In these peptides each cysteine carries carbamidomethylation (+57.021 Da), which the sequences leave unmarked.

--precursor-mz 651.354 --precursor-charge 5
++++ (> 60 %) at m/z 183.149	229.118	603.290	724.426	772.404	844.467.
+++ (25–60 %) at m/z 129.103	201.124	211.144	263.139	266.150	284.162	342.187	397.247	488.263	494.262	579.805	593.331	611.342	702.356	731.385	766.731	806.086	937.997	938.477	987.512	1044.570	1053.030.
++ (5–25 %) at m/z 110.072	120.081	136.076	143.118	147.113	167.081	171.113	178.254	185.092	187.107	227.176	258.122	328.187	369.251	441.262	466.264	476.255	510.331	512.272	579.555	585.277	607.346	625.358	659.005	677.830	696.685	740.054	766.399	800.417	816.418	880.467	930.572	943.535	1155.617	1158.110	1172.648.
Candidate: IDVPSVLLTPIMVDKDNMVQTVIKDGFHK (almost certain)
Modifications: none; Monoisotopic mass: 3251.7298 Da; Intensity explained: 74%; Bonds covered: 19 of 28; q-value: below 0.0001; Protein match: D-xylose-binding periplasmic protein (Moth_2022, Q2RGX1); Position in protein: 321-349
What each peak is: 110.072 = imm(H), 120.081 = imm(F), 129.103 = y1-H2O, 147.113 = y1, 167.081 = PS-H2O internal, 183.149 = PI-CO internal, 185.092 = PS internal, 187.107 = SV internal, 201.124 = a2, 211.144 = PI internal, 227.176 = LL internal, 229.118 = b2, 266.150 = VPS-H2O internal, 284.162 = VPS internal, 328.187 = b3, 342.187 = PIM internal, 397.247 = PSVL internal, 488.263 = y4, 494.262 = b5-H2O, 510.331 = PSVLL internal, 512.272 = b5, 585.277 = y5-H2O, 593.331 = b6-H2O, 603.290 = y5, 611.342 = b6, 702.356 = y18+++, 724.426 = b7, 731.385 = y6, 740.054 = y19+++, 772.404 = y20+++, 806.086 = y21+++, 816.418 = y14++, 844.467 = y7, 880.467 = y15++, 943.535 = y8, 987.512 = y17++, 1053.030 = y18++, 1155.617 = b21++, 1158.110 = y20++, 1172.648 = y10

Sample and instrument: Taxonomy: Moorella thermoacetica ATCC 39073. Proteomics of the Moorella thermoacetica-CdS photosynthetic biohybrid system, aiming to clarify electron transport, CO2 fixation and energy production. Sample details: strain: ATCC 39073. The protease used was trypsin. Spectra were recorded on Orbitrap Fusion Lumos using HCD fragmentation.